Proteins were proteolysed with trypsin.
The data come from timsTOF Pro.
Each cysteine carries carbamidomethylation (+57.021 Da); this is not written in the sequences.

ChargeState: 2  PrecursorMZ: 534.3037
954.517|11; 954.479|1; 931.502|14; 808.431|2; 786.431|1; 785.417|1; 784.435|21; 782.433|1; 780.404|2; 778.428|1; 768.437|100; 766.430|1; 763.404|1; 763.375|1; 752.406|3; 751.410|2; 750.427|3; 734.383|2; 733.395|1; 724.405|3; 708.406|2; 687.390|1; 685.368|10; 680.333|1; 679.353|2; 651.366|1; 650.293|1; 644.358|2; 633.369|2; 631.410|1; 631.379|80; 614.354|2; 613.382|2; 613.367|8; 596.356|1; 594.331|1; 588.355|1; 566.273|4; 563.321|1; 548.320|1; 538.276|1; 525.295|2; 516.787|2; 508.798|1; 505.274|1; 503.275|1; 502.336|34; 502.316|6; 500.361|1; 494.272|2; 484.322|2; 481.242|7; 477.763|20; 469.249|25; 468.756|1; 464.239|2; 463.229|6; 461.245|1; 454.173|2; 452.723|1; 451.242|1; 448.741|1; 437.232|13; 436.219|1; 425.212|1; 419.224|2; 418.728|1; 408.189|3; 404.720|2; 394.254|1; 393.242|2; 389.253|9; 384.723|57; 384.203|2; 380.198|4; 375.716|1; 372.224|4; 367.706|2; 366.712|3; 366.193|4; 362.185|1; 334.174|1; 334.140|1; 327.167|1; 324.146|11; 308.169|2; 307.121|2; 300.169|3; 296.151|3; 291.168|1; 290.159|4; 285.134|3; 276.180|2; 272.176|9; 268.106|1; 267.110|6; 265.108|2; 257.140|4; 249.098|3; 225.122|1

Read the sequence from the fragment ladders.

For the precursor at m/z 534.3037 in charge state 2+, the neutral mass is 1066.593 Da.

We read the y series from the C-terminus, starting from water plus a proton (19.018):
y? 389.253: +370.235 = residues left unassigned
y? 502.336: +113.083 = L/I
y? 631.379: +129.043 = E
y? 768.437: +137.058 = H
y? 954.517: +186.080 = W
Intact peptide (MH+) less the final y ion: 113.08 = L/I

b ions in order from the N-terminus, measured from a proton (1.007):
b2 300.169: +299.162 = maybe L/I + W; order not shown
b3 437.232: +137.063 = H
b4 566.273: +129.041 = E
b5 679.353: +113.080 = L/I
b6 780.404: +101.051 = T
What remains between the final b ion and the whole peptide (MH+, less water)? 269.19 = maybe L/I + R; order not shown

Putting the steps together: LWHELT<gap 269.19>. This is not a full sequence. L is written for L/I.

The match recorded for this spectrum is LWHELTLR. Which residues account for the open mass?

Gap 269.19 -> LR (269.185)
The whole peptide comes to 1066.592 Da, against 1066.593 measured.

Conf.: high, 99%
Ion assignments:
389.25 y3
502.34 y4
631.38 y5
768.44 y6
384.72 y6(2+)
954.52 y7
477.76 y7(2+)
300.17 b2
437.23 b3
566.27 b4
679.35 b5
780.40 b6
372.22 y3-NH3
484.32 y4-H2O
613.37 y5-H2O
614.35 y5-NH3
750.43 y6-H2O
751.41 y6-NH3
375.72 y6-H2O(2+)
468.76 y7-H2O(2+)
469.25 y7-NH3(2+)
419.22 b3-H2O
272.18 a2
538.28 a4
651.37 a5
752.41 a6
525.30 precursor-H2O(2+)
249.10 int HE-H2O
267.11 int HE
296.15 int WH-CO
324.15 int WH
481.24 int HELT